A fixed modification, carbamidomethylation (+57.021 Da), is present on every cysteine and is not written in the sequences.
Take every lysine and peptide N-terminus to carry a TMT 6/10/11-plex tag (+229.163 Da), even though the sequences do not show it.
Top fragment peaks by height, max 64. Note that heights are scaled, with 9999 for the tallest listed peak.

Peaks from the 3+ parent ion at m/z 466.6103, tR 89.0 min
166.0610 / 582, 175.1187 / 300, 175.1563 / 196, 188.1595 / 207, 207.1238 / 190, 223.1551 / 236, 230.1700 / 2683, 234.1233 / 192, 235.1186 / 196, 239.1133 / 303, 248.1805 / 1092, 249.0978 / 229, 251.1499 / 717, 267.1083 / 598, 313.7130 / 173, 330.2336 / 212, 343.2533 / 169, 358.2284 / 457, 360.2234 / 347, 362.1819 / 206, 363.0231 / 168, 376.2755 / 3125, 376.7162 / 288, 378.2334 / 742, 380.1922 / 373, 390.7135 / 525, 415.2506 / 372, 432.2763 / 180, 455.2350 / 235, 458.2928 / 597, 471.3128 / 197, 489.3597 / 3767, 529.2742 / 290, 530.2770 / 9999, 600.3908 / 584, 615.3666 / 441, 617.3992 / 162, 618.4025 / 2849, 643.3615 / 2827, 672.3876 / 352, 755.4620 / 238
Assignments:
223.16: int IH-CO
230.17: cleaved tag
239.11: int HE-CO
249.10: int HE-H2O
251.15: int IH
267.11: int HE
330.23: a1
358.23: b1
362.18: int IHE-H2O
376.28: y1
378.23: y4^2+
380.19: int IHE
390.71: b5^2+
415.25: b2
455.24: b6^2+
489.36: y2
530.28: b3
600.39: y3-H2O
615.37: a4
618.40: y3
643.36: b4
755.46: y4
Candidate peptides:
- QGDIHELK 0.99
Molecular formula: C56[13C]8H106N14[15N]2O18 | Precursor error: +0.8 ppm | Explained intensity: 84% | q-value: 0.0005 | Organism: Homo sapiens | Measured neutral mass: 1396.809 Da

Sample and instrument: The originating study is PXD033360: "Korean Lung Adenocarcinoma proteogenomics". Organism: Homo sapiens. The sample: material: lung tissue; clinical group: never-smoker lung adenocarcinoma without EGFR or ALK alteration; extract: tryptic peptides, high-pH reversed-phase fraction, global proteome; fraction: 6. Digestion enzyme: trypsin. MS/MS on Q Exactive, fragmentation by HCD.